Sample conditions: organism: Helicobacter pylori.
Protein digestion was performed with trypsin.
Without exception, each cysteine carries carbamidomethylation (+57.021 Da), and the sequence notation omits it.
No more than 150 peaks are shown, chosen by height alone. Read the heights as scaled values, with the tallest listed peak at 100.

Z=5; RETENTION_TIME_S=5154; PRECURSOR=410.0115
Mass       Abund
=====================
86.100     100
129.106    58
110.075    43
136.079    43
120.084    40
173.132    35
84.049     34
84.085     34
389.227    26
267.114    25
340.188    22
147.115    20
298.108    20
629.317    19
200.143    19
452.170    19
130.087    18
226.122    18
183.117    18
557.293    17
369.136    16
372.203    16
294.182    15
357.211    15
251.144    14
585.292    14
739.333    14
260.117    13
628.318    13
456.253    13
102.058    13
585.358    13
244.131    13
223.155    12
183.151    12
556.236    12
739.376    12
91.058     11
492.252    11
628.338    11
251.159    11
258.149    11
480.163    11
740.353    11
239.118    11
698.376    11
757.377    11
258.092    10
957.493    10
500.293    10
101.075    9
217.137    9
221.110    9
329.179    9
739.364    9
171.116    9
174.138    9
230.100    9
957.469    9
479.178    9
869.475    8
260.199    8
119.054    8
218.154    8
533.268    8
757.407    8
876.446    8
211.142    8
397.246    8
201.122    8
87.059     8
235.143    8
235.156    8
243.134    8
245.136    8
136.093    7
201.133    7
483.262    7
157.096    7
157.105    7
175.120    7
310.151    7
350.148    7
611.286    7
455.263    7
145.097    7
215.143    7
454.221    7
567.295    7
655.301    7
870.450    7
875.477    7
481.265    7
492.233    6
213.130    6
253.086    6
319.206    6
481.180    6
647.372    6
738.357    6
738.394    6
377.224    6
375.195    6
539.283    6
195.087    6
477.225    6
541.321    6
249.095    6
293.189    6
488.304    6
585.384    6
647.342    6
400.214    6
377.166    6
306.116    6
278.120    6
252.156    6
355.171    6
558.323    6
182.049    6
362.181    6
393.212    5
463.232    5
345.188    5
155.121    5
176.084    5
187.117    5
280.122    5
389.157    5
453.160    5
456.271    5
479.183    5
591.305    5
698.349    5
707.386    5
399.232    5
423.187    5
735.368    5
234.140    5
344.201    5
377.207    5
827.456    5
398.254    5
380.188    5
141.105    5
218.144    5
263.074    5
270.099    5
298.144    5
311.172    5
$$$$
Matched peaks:
147.12,y1
130.09,y1-NH3
372.20,b3
585.29,y5
456.25,y4
740.35,b6-NH3
698.38,y6
757.38,b6
500.29,b4
739.36,b6-H2O
218.15,y2
201.12,y2-NH3
483.26,b4-NH3
567.30,y5-H2O
355.17,b3-NH3
399.23,y7²⁺
344.20,a3
ID: RTNKPCFESEVLEHTAK, fairly high, 90%
Molecular formula: C87H140N26O29S; Theoretical neutral mass: 2045.0000 Da; Bond coverage: 9 of 16; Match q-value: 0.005; Protein: Isoleucine--tRNA ligase (ileS, A0ABD7CE58); Position in protein: 485-501; Measured neutral mass: 2045.021 Da